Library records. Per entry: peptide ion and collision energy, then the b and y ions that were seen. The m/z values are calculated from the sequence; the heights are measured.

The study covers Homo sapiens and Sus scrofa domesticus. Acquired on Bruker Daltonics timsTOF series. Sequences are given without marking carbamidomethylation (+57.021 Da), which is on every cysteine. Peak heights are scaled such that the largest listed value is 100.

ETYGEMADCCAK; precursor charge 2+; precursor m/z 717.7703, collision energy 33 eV
x:378.181 abundance:87.5 id:y3
x:451.182 abundance:58.3 id:b4
x:538.211 abundance:43.1 id:y4
x:580.225 abundance:83.3 id:b5
x:653.238 abundance:100.0 id:y5
x:724.275 abundance:91.7 id:y6
x:855.316 abundance:26.4 id:y7
x:897.329 abundance:29.2 id:b8
x:984.358 abundance:12.5 id:y8
x:1041.380 abundance:79.2 id:y9
x:1057.360 abundance:97.2 id:b9
x:1204.443 abundance:47.2 id:y10

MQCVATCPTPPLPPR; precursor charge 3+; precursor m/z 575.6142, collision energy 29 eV
x:338.711 abundance:97.1 id:y6²⁺
x:369.224 abundance:69.2 id:y3
x:420.137 abundance:60.6 id:b3
x:482.309 abundance:34.6 id:y4
x:519.205 abundance:24.0 id:b4
x:579.361 abundance:90.4 id:y5
x:590.242 abundance:40.4 id:b5
x:676.414 abundance:100.0 id:y6
x:691.290 abundance:61.5 id:b6
x:851.321 abundance:45.2 id:b7
x:874.515 abundance:58.6 id:y8
x:1034.545 abundance:57.7 id:y9
x:1049.421 abundance:26.9 id:b9

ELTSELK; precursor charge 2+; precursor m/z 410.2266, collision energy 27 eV
x:243.134 abundance:31.8 id:b2
x:260.197 abundance:46.5 id:y2
x:389.239 abundance:28.8 id:y3
x:476.271 abundance:100.0 id:y4
x:577.319 abundance:69.4 id:y5
x:690.403 abundance:37.6 id:y6

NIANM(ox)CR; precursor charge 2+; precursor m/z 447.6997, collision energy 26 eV
x:299.171 abundance:93.0 id:b3
x:335.150 abundance:57.0 id:y2
x:482.185 abundance:62.8 id:y3
x:596.228 abundance:100.0 id:y4
x:667.265 abundance:91.8 id:y5
x:780.349 abundance:93.0 id:y6

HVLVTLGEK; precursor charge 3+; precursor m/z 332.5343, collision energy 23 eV
x:237.135 abundance:33.6 id:b2
x:332.213 abundance:66.4 id:b6²⁺
x:333.177 abundance:80.3 id:y3
x:350.219 abundance:90.2 id:b3
x:446.261 abundance:85.3 id:y4
x:449.287 abundance:100.0 id:b4
x:547.309 abundance:45.9 id:y5
x:550.335 abundance:42.6 id:b5
x:646.377 abundance:60.6 id:y6

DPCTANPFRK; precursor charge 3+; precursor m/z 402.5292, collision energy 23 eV
x:274.171 abundance:69.6 id:y4²⁺
x:303.214 abundance:33.7 id:y2
x:331.193 abundance:71.2 id:y5²⁺
x:366.711 abundance:54.3 id:y6²⁺
x:450.282 abundance:56.5 id:y3
x:474.165 abundance:33.7 id:b4
x:497.250 abundance:51.1 id:y8²⁺
x:545.202 abundance:37.5 id:b5
x:545.777 abundance:48.9 id:y9²⁺
x:547.335 abundance:100.0 id:y4
x:659.245 abundance:5.4 id:b6
x:661.378 abundance:34.2 id:y5
x:732.415 abundance:36.4 id:y6
x:833.463 abundance:23.4 id:y7

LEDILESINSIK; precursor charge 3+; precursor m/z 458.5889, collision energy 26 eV
x:243.134 abundance:59.2 id:b2
x:347.229 abundance:52.1 id:y3
x:358.161 abundance:100.0 id:b3
x:461.272 abundance:78.6 id:y4
x:471.245 abundance:9.2 id:b4
x:574.356 abundance:57.1 id:y5
x:661.388 abundance:72.5 id:y6
x:790.430 abundance:71.4 id:y7
x:903.515 abundance:44.9 id:y8